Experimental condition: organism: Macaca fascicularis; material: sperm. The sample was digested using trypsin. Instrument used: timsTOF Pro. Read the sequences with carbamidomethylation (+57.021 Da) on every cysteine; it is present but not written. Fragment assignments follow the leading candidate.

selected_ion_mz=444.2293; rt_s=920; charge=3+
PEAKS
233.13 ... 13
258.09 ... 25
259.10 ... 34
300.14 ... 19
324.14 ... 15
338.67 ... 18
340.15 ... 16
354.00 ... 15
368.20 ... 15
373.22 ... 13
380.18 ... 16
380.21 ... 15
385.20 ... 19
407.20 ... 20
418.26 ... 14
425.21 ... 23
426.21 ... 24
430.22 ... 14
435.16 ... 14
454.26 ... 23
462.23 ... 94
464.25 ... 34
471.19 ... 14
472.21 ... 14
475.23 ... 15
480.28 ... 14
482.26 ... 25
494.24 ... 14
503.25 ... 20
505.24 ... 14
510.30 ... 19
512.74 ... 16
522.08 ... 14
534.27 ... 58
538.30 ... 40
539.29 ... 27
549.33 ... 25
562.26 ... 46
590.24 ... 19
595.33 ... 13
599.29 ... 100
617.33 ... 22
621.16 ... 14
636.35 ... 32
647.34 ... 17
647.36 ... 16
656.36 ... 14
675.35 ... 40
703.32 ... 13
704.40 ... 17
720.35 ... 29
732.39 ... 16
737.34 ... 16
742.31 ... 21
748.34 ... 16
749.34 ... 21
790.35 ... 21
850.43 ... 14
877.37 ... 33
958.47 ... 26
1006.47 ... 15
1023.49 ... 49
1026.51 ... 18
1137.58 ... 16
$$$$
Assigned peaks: 462.23 y3 +WEK; 599.29 y4 +H; 300.14 y4++; 1023.49 y8; 482.26 b5; 595.33 b6 +L; 732.39 b7 +H; 1006.47 y8-NH3; 503.25 y8-H2O++; 464.25 b5-H2O; 454.26 a5; 704.40 a7; 385.20 int. PLSS; 425.21 int. SSLH; 475.23 int. SLHH; 590.24 int. HHWE
Putative IDs:
1. PPLSSLHHWEK [95%]
Calculated mass: 1329.6830 Da
Precursor mass error: -12.7 ppm
Explained intensity: 33%
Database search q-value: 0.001
Observed mass: 1329.666 Da
Peptide ends: one end was not made by the enzyme
Order not fixed by the main ion series: P1-L3, W9-K11